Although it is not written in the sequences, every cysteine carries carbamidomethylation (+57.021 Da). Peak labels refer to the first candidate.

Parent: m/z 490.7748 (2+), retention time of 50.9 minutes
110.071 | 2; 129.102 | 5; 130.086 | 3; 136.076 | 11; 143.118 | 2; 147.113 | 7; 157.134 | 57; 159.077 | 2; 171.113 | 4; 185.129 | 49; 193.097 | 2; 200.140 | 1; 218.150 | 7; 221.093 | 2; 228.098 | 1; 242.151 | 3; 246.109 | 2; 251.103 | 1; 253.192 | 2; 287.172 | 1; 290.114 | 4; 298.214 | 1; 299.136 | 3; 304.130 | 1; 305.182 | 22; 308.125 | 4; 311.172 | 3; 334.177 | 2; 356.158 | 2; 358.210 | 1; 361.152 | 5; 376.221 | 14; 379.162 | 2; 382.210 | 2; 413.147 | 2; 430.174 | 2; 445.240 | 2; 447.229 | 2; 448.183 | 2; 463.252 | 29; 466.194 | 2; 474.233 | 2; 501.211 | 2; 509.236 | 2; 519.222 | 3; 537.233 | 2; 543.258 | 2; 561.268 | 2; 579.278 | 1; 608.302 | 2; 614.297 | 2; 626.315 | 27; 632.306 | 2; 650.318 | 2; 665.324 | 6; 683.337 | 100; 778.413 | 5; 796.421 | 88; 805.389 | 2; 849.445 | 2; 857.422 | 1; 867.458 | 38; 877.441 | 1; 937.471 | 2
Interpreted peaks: y7 = 683.337; y8 = 796.421; a2 = 157.134; b2 = 185.129; y9 = 867.458; y5 = 463.252; y6 = 626.315; y3 = 305.182; y4 = 376.221; immonium Y = 136.076; y2 = 218.150; y1 = 147.113; y7-H2O = 665.324; y8-H2O = 778.413; y1-H2O = 129.102; LG internal = 171.113; GYS internal = 308.125; GYS-H2O internal = 290.114; ALG internal = 242.151; y1-NH3 = 130.086; LGY internal = 334.177; y5-H2O = 445.240; GY internal = 221.093; GYSA internal = 379.162; y9-H2O = 849.445; SAS internal = 246.109; LG-CO internal = 143.118; GY-CO internal = 193.097; y6-H2O = 608.302; SA internal = 159.077; y2-H2O = 200.140; SAS-H2O internal = 228.098; y3-H2O = 287.172; b3 = 298.214; YS internal = 251.103; y4-H2O = 358.210
Proposed sequence: LALGYSASAK (confident, 99%)
Formula: C44H73N11O14
Monoisotopic mass: 979.5338 Da
Bonds covered: 9 of 9
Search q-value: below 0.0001
Order not fixed by the main ion series: none

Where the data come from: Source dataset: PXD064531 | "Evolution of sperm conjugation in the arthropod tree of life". Conditions of this sample: organism: Cuerna striata; material: spermatostyles (pooled from several males); extract: SDS-PAGE gel slice, in-gel tryptic digest; fraction: gel slice 2. The peptides come from proteins digested with trypsin. Spectra were acquired on Orbitrap Fusion Lumos.